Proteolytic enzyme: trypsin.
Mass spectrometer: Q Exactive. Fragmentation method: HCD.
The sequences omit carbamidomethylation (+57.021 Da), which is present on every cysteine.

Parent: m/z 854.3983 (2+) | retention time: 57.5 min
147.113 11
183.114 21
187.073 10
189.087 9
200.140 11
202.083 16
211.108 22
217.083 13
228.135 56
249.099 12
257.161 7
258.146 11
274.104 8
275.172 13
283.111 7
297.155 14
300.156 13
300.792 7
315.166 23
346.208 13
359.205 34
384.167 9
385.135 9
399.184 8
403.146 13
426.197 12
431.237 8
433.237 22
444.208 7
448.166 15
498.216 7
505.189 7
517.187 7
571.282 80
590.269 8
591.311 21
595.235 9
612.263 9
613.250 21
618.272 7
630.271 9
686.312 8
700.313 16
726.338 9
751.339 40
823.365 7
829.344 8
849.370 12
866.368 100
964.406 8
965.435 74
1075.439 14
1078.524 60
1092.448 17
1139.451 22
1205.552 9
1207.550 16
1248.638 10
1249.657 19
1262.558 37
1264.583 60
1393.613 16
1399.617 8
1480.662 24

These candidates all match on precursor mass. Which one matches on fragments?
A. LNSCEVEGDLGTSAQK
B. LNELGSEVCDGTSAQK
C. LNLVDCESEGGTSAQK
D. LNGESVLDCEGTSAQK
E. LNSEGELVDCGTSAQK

E, i.e. LNSEGELVDCGTSAQK.

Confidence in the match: very high
Ions assigned: 147.113: y1, 187.073: internal-EG, 189.087: internal-TS, 200.140: a2, 202.083: internal-NS, 211.108: b2-NH3, 217.083: internal-SE, 228.135: b2, 257.161: y2-H2O, 258.146: y2-NH3, 274.104: internal-SEG, 275.172: y2, 297.155: b3-H2O, 300.156: internal-GEL, 315.166: b3, 346.208: y3, 403.146: internal-SEGE, 426.197: b4-H2O, 433.237: y4, 444.208: b4, 591.311: y6, 612.263: b6-H2O, 613.250: b6-NH3, 630.271: b6, 726.338: b7-NH3, 751.339: y7, 866.368: y8, 965.435: y9, 1078.524: y10, 1207.550: y11, 1264.583: y12, 1393.613: y13, 1480.662: y14
Further peaks fit a co-eluting peptide: M(+15.99)YHGIQDYDPDSPR/2 at m/z 855.37, with 359.205: y3, 448.166: b3, 505.189: b4, 571.282: y5, 618.272: b5, 686.312: y6, 849.370: y7, 964.406: y8, 1139.451: b9, 1262.558: y11, 1399.617: y12